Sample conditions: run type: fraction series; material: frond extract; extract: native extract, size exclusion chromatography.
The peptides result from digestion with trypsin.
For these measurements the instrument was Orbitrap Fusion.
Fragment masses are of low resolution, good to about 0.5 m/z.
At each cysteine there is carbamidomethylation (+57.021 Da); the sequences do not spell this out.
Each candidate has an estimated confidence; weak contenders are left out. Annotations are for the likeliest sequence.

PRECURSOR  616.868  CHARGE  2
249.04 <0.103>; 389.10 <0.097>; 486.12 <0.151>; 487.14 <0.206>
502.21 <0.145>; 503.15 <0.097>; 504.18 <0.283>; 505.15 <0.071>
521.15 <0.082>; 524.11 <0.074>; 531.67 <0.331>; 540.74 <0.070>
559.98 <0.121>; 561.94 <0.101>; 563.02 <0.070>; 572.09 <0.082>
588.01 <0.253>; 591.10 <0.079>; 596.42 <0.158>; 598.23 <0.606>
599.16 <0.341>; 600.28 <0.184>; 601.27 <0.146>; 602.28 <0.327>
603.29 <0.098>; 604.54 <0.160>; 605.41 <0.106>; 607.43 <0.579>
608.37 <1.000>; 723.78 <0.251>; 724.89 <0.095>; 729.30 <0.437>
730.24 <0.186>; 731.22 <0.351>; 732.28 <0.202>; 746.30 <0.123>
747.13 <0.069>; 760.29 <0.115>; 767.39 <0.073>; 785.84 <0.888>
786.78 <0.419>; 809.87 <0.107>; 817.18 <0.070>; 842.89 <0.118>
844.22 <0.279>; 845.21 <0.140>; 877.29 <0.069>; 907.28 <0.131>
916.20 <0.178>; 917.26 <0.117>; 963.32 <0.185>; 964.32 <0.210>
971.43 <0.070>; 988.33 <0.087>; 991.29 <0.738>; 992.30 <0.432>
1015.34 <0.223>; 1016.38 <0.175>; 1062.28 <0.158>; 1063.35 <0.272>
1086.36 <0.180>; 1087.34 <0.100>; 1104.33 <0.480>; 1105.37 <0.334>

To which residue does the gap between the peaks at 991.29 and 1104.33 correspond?
The gap equals 113.04 and corresponds to leucine or isoleucine (L/I), which has a residue mass of 113.08.

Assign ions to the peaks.
b3+ = 389.10 | b4-H2O+ = 486.12 | y5+ = 487.14 | b4+ = 504.18 | b4+ 13C = 505.15 | parent-H2O++ = 607.43 | y7+ = 729.30 | y7+ 13C = 730.24 | b6+ = 746.30 | b6+ 13C = 747.13 | y8+ = 844.22 | y8+ 13C = 845.21 | b8+ = 916.20 | b8+ 13C = 917.26 | y9+ = 991.29 | y9+ 13C = 992.30 | b9+ = 1015.34 | b9+ 13C = 1016.38 | b10+ = 1086.36 | b10+ 13C = 1087.34 | y10+ = 1104.33 | y10+ 13C = 1105.37

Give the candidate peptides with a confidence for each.
KLFDELGIVAK
Confidence: very strong, 99%
Lower-ranked matches: -

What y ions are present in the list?
y5, y7, y8, y9 and y10.

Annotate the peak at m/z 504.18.
At m/z 504.18 the ion is b4+, which denotes the first 4 residues (KLFD), charge 1+.

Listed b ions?
b3, b4, b6, b8, b9 and b10.